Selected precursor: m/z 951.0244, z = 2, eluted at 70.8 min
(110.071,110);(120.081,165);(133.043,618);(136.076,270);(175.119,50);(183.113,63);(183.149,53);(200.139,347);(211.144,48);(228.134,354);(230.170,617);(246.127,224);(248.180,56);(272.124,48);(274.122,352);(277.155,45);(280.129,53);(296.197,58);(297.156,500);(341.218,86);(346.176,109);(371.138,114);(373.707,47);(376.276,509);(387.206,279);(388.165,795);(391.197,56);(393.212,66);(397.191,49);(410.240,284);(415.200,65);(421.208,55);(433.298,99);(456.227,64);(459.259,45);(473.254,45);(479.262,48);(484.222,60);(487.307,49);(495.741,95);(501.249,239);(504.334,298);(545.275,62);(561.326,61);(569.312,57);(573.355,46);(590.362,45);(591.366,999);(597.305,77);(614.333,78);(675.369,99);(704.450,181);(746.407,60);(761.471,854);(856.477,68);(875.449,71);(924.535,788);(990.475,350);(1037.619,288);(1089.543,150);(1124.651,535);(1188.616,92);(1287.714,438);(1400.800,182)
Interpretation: NLC[+57.0215]LLYSLYGISQK[+229.1629] - near certain
Mods: carbamidomethylation on C3 and a TMT 6/10/11-plex tag on K14
Precursor error: +0.6 ppm
Intensity explained: 74%
Fragment ions:
591.366  y3
761.471  y5
388.165  b3
924.535  y6
133.043  C(cam) immonium
230.170  whole tag
1124.651  y8
376.276  y1
1287.714  y9
228.134  b2
274.122  int LC[+57.0215]
200.139  a2
504.334  y2
1037.619  y7
387.206  int LC[+57.0215]L
136.076  Y immonium
501.249  b4
246.127  int LC[+57.0215]-CO
1400.800  y10
704.450  y4
371.138  b3-NH3
614.333  b5
597.305  b5-NH3
484.222  b4-NH3
421.208  int SLYG
487.307  y2-NH3
573.355  y3-H2O
277.155  int LY
473.254  a4

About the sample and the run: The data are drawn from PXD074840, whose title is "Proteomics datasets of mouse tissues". The sample originates from Mus musculus. The sample: strain: C57BL/6N; sex: male and female mixed in TMT set. Proteins were proteolysed with trypsin. For these measurements the instrument was Orbitrap Exploris 240 and fragmentation was done by HCD.